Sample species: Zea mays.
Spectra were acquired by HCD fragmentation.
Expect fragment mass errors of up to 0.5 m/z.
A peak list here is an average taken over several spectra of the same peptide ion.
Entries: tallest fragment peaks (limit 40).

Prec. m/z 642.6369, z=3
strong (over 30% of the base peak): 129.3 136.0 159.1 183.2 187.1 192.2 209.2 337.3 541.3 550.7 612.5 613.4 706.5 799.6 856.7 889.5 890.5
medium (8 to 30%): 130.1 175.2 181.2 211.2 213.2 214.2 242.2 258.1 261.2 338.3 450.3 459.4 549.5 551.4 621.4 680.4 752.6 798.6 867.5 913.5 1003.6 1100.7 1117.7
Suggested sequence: AHQLVMEGFN(deam)WAHEQK
Confidence: highly likely
Other contenders: AHQLVMEGFNWAHEQ(deam)K, less likely
Chemical formula: C86H124N24O25S; Theoretical neutral mass: 1924.8890 Da; Explained intensity: 36%; Bonds covered: 10 of 15
Identified fragments, taking the likeliest candidate:
209.2: b2
890.5: b15++
337.3: b3
612.5: y5
541.3: y4
159.1: imm W
450.3: b4
549.5: b5
798.6: y6
680.4: b6 or y11-H2O++
1117.7: y9
913.5: y7
181.2: a2
258.1: y2-NH3